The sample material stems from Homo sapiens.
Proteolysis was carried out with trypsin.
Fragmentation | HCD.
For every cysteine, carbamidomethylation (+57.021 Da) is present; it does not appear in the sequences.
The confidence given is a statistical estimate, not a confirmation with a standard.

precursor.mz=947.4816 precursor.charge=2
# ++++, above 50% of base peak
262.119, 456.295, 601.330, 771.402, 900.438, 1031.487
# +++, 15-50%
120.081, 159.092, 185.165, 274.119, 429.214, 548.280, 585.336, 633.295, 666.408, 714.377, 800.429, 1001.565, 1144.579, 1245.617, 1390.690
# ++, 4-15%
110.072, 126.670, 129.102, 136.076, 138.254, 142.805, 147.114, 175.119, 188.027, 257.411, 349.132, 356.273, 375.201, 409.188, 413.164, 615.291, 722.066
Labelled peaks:
m/z 175.119: y1
m/z 456.295: y4
m/z 585.336: y5
m/z 714.377: y6
m/z 771.402: y7
m/z 900.438: y8
m/z 1031.487: y9
m/z 1144.579: y10
m/z 1245.617: y11
m/z 185.165: a2
m/z 274.119: internal-SW
m/z 413.164: internal-GQ(deam)EP
m/z 136.076: immonium Y
m/z 159.092: immonium W
Candidate sequences:
- LVSWYTLMEGQ(deam)EPIAR (0.99)
Mods: deamidation on Q11 | Chemical formula: C86H132N20O26S | Theoretical neutral mass: 1892.9342 Da | Matched intensity: 58% | Cleavages seen: 9 of 15 | From protein: Ubiquitin carboxyl-terminal hydrolase 15 (USP15, Q9Y4E8) | Position in protein: 100-115 | Protein's organism: Homo sapiens